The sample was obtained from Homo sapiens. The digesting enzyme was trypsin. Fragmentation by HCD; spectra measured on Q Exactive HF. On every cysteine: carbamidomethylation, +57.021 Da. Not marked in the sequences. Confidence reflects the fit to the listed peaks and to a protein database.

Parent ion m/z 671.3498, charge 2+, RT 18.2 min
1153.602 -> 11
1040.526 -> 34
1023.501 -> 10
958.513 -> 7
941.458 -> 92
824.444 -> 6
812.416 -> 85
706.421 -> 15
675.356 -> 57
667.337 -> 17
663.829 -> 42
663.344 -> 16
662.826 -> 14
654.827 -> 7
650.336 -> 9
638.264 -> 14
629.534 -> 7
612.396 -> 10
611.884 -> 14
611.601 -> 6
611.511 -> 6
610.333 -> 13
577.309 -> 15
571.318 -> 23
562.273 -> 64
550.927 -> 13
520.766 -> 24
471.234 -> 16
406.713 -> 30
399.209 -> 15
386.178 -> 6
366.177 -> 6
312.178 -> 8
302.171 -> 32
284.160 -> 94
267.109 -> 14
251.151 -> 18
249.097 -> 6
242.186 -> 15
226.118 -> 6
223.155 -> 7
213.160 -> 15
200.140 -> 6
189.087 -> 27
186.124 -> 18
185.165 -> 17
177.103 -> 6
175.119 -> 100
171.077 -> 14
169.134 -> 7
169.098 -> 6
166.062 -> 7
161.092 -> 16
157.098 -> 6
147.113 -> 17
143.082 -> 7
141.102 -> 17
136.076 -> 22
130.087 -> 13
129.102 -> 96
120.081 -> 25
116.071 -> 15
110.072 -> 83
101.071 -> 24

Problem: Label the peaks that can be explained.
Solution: 110.072 = immonium H; 136.076 = immonium Y; 161.092 = a2; 171.077 = b2-H2O; 175.119 = y1; 185.165 = internal LV-CO; 189.087 = b2; 213.160 = internal LV; 223.155 = internal HI-CO; 249.097 = internal EH-H2O; 251.151 = internal HI; 267.109 = internal EH; 284.160 = b3-H2O; 302.171 = b3; 312.178 = y2; 366.177 = internal VEH; 399.209 = y3; 406.713 = y6++; 471.234 = y7++; 520.766 = y8++; 562.273 = y4; 577.309 = y9++; 667.337 = b6; 675.356 = y5; 812.416 = y6; 941.458 = y7; 1023.501 = y8-NH3; 1040.526 = y8; 1153.602 = y9

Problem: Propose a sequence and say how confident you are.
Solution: STLVEHIYSHR
Reliability: confident